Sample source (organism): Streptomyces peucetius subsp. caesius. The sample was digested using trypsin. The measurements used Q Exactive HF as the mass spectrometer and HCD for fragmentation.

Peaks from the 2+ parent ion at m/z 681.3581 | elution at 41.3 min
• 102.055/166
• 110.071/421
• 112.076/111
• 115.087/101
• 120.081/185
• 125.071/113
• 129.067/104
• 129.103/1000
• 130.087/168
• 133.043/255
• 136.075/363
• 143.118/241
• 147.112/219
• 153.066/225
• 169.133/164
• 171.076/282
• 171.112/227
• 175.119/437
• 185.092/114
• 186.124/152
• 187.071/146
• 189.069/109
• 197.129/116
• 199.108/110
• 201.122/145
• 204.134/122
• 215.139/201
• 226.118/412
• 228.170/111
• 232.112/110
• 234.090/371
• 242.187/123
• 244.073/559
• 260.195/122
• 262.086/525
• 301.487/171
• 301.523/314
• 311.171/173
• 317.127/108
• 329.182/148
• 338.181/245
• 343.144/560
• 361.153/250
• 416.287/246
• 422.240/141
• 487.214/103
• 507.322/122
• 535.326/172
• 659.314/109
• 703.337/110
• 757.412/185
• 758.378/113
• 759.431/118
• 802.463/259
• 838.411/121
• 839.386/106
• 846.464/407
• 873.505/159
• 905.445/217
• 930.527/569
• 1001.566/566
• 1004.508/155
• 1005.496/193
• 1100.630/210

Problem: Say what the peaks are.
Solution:
| m/z | ion |
|---|---|
| 129.103 | y(1)-18 |
| 130.087 | y(1)-17 |
| 133.043 | a(1) |
| 147.112 | y(1) |
| 234.090 | a(2) |
| 242.187 | y(2)-18 |
| 244.073 | b(2)-18 |
| 260.195 | y(2) |
| 262.086 | b(2) |
| 329.182 | int. TVAG |
| 343.144 | b(3)-18 |
| 361.153 | b(3) |
| 416.287 | y(4) |
| 802.463 | y(8) |
| 873.505 | y(9) |
| 930.527 | y(10) |
| 1001.566 | y(11) |
| 1100.630 | y(12) |

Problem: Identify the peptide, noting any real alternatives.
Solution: C[+57.0215]TVAGAGLTDGVLK
Conf.: 99%

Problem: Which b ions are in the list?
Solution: b2 and b3.

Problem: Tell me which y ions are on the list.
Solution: y1, y2, y4, y8, y9, y10, y11 and y12.

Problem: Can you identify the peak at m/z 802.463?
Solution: m/z: 802.463 | Ion: y(8) | Description: the last 8 residues (GLTDGVLK), charge 1+

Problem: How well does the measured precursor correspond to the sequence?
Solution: The m/z calculates to 681.3583, so the error is -0.3 ppm.